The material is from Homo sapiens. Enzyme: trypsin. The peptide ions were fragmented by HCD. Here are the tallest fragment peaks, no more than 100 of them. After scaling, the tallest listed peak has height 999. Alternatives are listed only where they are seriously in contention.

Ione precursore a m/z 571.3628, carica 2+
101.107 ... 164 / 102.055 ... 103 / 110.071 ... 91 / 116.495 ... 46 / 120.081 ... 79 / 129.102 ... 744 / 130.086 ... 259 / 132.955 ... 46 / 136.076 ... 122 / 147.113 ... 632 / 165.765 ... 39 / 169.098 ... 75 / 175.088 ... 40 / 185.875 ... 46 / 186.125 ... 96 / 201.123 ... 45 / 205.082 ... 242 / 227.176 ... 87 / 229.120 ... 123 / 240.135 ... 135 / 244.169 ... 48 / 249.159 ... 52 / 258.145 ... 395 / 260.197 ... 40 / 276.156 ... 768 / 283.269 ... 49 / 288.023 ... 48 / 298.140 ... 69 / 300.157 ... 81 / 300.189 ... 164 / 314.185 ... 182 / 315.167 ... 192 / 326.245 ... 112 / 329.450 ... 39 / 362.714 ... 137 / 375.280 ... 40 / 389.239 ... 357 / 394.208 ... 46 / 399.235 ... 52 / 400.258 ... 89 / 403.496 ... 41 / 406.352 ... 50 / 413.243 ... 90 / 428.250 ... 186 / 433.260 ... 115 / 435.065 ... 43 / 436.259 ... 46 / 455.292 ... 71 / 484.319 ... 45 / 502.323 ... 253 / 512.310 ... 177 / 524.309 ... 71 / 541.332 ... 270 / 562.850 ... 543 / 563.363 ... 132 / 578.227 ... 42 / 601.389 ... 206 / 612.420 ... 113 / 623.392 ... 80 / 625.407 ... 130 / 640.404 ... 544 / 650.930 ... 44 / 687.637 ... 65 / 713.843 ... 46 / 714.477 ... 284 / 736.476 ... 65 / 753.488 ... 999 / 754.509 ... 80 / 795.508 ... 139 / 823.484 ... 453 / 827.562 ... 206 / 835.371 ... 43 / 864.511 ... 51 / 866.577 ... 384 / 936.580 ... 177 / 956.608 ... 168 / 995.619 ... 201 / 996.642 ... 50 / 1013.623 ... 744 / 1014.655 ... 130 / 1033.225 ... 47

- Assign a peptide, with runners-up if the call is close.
  KGEILVIIEK - very strong, 99%

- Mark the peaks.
  y(1) at 147.113; y(2) at 276.156; y(3) at 389.239; y(4) at 502.323; y(5) at 601.389; y(6) at 714.477; y(7) at 827.562; y(8) at 956.608; y(9) at 1013.623; b(2) at 186.125; b(3) at 315.167; b(4) at 428.250; b(5) at 541.332; b(6) at 640.404; b(7) at 753.488; b(8) at 866.577; b(9) at 995.619; y(1)-H2O at 129.102; y(1)-NH3 at 130.086; y(2)-H2O at 258.145; y(4)-H2O at 484.319; b(2)-NH3 at 169.098; b(3)-NH3 at 298.140; b(5)-NH3 at 524.309; a(1) at 101.107; a(4) at 400.258; p-NH3++ at 562.850; internal IL at 227.176; internal GEI at 300.157; internal ILV at 326.245; internal GEIL at 413.243; immonium E at 102.055

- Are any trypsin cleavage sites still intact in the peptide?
  The chain stayed uncut after K1, which makes 1.

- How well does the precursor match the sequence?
  Since the calculated m/z is 571.3632, the error works out to -0.7 ppm.

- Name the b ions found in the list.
  b2, b3, b4, b5, b6, b7, b8 and b9.